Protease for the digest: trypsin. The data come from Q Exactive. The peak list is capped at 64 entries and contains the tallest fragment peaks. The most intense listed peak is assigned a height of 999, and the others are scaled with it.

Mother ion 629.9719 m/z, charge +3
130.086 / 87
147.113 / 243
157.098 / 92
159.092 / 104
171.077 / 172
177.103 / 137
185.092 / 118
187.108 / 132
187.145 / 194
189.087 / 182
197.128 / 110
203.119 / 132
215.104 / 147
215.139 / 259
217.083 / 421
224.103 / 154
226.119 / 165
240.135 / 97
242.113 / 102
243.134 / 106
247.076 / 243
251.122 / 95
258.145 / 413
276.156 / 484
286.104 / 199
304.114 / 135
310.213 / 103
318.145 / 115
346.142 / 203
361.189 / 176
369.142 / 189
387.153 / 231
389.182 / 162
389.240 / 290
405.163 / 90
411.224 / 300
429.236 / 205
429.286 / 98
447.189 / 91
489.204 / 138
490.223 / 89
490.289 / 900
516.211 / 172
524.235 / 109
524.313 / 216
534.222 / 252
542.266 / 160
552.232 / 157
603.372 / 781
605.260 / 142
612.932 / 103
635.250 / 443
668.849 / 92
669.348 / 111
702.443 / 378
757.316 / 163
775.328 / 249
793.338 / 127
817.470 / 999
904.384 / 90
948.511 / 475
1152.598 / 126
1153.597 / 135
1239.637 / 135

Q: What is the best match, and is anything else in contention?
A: TDSTFPSGFMDVITIEK
Match probability: 99%

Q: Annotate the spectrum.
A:
y1-NH3 130.09
y1 147.11
PS-CO internal 157.10
PS internal 185.09
DV-CO internal 187.11
IT-CO internal 187.15
a2 189.09
IT-H2O internal 197.13
DV internal 215.10
IT internal 215.14
b2 217.08
PSG-H2O internal 224.10
PSG internal 242.11
IE internal 243.13
MD internal 247.08
y2-H2O 258.15
y2 276.16
b3-H2O 286.10
b3 304.11
MDV internal 346.14
b4-H2O 387.15
FPSG internal 389.18
y3 389.24
b4 405.16
DVIT internal 429.24
y4 490.29
a5 524.24
b5-H2O 534.22
b5 552.23
y5 603.37
PSGFMD internal 635.25
y12²⁺ 668.85
y12²⁺ M+1 669.35
y6 702.44
b8-H2O 775.33
b8 793.34
y7 817.47
y8 948.51
y10 1152.60
y10 M+1 1153.60
y11 1239.64

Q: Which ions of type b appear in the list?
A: b2, b3, b4, b5 and b8.

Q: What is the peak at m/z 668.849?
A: Peak at m/z 668.849, assigned y12²⁺: the last 12 residues (PSGFMDVITIEK), charge 2+.

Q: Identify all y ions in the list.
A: y1, y2, y3, y4, y5, y6, y7, y8, y10, y11 and y12.

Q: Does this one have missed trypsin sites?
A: No, none.